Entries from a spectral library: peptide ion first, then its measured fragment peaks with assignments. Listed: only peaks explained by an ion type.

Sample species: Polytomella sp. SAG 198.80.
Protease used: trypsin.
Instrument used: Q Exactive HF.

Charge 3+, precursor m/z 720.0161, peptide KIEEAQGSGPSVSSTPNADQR
{175.119, 1} (y1+)
{303.177, 18} (y2+)
{350.672, 7} (y6++)
{398.164, 3} (int(PNAD))
{401.190, 1} (y7++)
{500.269, 2} (b4+)
{533.763, 5} (b11-H2O++)
{603.279, 6} (y5+)
{683.311, 6} (y6-NH3+)
{700.336, 100} (y6+)
{783.371, 4} (y7-H2O+)
{801.387, 27} (y7+)
{843.410, 15} (b8+)
{882.423, 10} (b9-H2O+)
{888.415, 46} (y8+)
{900.442, 29} (b9+)
{957.439, 13} (y9-H2O+)
{975.449, 87} (y9+)
{1066.506, 39} (b11-H2O+)
{1084.518, 19} (b11+)
Estimated confidence: 0.99

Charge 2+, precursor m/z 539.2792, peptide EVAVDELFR
{120.080, 3} (F immonium)
{143.117, 3} (int(VA-CO))
{171.112, 1} (int(VA))
{175.118, 4} (y1+)
{201.122, 13} (a2+)
{211.106, 1} (b2-H2O+)
{229.116, 2} (b2+)
{245.075, 2} (int(DE))
{282.144, 2} (b3-H2O+)
{286.138, 2} (int(AVD))
{300.152, 2} (b3+)
{305.158, 3} (y2-NH3+)
{322.186, 2} (y2+)
{358.158, 2} (int(DEL))
{415.180, 2} (int(AVDE))
{418.239, 2} (y3-NH3+)
{435.268, 9} (y3+)
{546.296, 4} (y4-H2O+)
{564.310, 32} (y4+)
{661.322, 4} (y5-H2O+)
{679.335, 86} (y5+)
{778.405, 39} (y6+)
{849.440, 100} (y7+)
Estimated confidence: 0.99

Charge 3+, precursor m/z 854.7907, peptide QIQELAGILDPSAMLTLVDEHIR
{175.119, 2} (y1+)
{187.144, 1} (int(LT-CO))
{197.128, 2} (int(LT-H2O))
{214.155, 3} (a2+)
{215.139, 1} (int(LT))
{238.119, 2} (int(PSA-H2O))
{242.150, 4} (b2+)
{245.128, 1} (int(ML))
{256.128, 2} (int(PSA))
{258.108, 3} (int(QE))
{288.204, 1} (y2+)
{353.180, 4} (b3-NH3+)
{371.192, 2} (int(IQE))
{425.260, 5} (y3+)
{482.226, 6} (b4-NH3+)
{499.250, 3} (b4+)
{554.303, 8} (y4+)
{595.313, 6} (b5-NH3+)
{612.330, 14} (b5+)
{649.356, 4} (y11++)
{669.327, 7} (y5+)
{722.381, 5} (b7-H2O+)
{741.385, 7} (y13++)
{768.394, 17} (y6+)
{836.433, 9} (b8-NH3+)
{881.478, 26} (y7+)
{982.524, 48} (y8+)
{1063.564, 27} (b10-H2O+)
{1095.604, 22} (y9+)
{1226.645, 37} (y10+)
{1481.768, 100} (y13+)
Estimated confidence: 0.99